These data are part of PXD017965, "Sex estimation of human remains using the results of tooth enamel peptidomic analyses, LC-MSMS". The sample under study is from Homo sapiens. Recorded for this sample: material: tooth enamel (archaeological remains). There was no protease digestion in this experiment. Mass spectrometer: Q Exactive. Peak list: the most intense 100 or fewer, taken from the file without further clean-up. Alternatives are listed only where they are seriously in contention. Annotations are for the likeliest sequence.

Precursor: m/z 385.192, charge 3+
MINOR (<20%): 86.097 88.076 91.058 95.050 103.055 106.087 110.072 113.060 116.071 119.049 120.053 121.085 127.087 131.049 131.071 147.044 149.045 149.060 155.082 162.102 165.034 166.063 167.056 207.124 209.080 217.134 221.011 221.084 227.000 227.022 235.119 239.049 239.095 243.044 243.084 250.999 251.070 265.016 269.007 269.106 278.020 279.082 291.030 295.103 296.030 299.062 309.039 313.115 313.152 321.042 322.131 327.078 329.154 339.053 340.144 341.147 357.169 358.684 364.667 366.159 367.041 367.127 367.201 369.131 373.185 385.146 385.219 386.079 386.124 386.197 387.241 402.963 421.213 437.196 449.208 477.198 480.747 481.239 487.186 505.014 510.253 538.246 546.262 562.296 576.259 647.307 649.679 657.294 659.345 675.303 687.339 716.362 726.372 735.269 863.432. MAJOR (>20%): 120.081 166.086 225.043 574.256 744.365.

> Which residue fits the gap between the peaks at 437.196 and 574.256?
The residue matching the gap of 137.060 is histidine (H), residue mass 137.059.

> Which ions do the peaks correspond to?
166.086 (y1 +F), 313.152 (y2 +F), 235.119 (b2 +PH), 366.159 (b3 +M), 437.196 (b4 +A), 574.256 (b5 +H), 687.339 (b6 +L), 744.365 (b7 +G), 421.213 (b8^2 +P), 207.124 (a2), 546.262 (a5), 659.345 (a6), 716.362 (a7), 127.087 (internal-GP-28), 155.082 (internal-GP), 269.106 (internal-HM), 340.144 (internal-HMA), 86.097 (Imm-L/I), 110.072 (Imm-H), 120.081 (Imm-F), 121.085 (Imm-F isotope), 341.147 (internal-HMA isotope)

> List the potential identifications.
{"PHMAHLGPFF": 0.99}

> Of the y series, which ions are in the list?
y1 and y2.

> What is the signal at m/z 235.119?
The peak at m/z 235.119 is the ion b2, which here means the first 2 residues (PH), charge 1+.

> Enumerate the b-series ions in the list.
b2, b3, b4, b5, b6, b7 and b8.

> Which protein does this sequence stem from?
Enamelin (ENAM, Q9NRM1), residues 69 to 78.